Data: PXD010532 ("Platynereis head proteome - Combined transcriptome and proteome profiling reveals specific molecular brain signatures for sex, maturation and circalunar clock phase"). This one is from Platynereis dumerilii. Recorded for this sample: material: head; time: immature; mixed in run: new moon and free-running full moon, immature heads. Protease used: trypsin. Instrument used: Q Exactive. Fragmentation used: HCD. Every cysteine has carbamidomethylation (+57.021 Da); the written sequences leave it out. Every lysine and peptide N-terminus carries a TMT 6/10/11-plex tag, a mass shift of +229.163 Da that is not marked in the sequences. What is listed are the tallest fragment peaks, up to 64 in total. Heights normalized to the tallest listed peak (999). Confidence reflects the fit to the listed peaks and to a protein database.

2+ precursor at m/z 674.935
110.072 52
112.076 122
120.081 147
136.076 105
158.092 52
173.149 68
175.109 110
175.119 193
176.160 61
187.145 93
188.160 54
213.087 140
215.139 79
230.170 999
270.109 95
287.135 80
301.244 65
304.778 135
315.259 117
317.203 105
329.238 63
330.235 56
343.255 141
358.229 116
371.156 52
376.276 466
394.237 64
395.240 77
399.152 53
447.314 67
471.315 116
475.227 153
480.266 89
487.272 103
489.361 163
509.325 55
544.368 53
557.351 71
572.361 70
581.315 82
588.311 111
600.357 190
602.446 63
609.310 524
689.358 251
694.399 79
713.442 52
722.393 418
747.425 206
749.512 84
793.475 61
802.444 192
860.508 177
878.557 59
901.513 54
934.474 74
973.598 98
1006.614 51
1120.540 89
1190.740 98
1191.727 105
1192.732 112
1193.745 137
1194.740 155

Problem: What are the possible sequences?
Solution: QLELFLK
Match confidence: fairly confident
Other candidates: -

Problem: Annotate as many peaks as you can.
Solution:
* 376.276 = y1
* 489.361 = y2
* 749.512 = y4
* 878.557 = y5
* 358.229 = b1
* 471.315 = b2
* 600.357 = b3
* 713.442 = b4
* 860.508 = b5
* 973.598 = b6
* 330.235 = a1
* 572.361 = a3
* 120.081 = imm F
* 230.170 = tag ion

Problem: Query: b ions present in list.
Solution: b1, b2, b3, b4, b5 and b6.